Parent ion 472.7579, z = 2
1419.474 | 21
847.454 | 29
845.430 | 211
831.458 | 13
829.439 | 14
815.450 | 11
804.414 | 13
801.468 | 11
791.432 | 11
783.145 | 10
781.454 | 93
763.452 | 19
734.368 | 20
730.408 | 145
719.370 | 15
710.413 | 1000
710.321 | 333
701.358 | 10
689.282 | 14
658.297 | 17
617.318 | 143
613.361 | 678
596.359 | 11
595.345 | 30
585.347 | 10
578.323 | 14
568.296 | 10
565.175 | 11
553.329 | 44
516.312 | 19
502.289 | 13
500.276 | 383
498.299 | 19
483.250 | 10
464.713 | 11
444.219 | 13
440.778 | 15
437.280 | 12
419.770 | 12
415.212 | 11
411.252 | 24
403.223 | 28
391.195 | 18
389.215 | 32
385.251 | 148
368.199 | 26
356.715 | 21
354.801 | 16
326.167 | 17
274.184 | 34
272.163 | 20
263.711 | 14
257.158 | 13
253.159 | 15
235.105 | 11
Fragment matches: 274.184 -> y2 +VR, 389.215 -> y3 +D, 502.289 -> y4 +I, 617.318 -> y5 +D, 730.408 -> y6 +I, 845.430 -> y7 +D, 257.158 -> y2-NH3
First choice: VDIDIDVR
P(correct): 90%
Mass error: +4.0 ppm; Bonds covered: 6 of 7; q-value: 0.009; Species: Periconia digitata; Precursor neutral mass: 943.501 Da; Order not shown by the fragments: V7-R8

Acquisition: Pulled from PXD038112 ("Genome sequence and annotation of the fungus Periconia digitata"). This sample is of Periconia digitata origin. Experimental condition: strain: Y3 (CNCM I-4278); material: mycelium. Proteins were digested with trypsin. Acquisition instrument: timsTOF Pro.